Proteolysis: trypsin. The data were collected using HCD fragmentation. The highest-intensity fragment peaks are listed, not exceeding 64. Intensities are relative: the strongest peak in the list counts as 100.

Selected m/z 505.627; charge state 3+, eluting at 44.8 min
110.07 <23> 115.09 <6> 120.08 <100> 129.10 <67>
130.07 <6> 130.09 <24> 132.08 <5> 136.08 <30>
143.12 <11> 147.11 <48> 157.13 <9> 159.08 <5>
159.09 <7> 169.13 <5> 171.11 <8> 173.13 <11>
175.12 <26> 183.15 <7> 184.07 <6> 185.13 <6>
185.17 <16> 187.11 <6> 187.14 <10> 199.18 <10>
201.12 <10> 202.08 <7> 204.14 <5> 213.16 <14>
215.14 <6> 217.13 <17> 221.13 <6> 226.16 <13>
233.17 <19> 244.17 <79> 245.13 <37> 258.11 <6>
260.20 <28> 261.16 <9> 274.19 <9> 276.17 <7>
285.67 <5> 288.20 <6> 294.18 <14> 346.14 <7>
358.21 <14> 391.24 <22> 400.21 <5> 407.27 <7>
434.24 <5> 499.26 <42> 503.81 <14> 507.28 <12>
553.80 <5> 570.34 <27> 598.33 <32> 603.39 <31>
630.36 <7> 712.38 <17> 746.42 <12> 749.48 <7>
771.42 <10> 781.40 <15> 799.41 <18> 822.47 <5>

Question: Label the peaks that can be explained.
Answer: 120.08 = Imm-F, 129.10 = y1-H2O, 130.09 = y1-NH3, 147.11 = y1, 226.16 = y2-H2O, 244.17 = y2, 358.21 = int. LFP, 400.21 = b8++, 499.26 = b5, 570.34 = a6, 598.33 = b6, 603.39 = y5, 712.38 = b7, 771.42 = a8, 781.40 = b8-H2O, 799.41 = b8

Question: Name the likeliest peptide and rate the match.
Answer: ARDVGVNSIVLFPK
Match probability: 0.99

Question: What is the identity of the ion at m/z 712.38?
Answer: That peak, m/z 712.38, is b7: the first 7 residues (ARDVGVN), charge 1+.

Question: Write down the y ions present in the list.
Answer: y1, y2 and y5.

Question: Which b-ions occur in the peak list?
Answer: b5, b6, b7 and b8.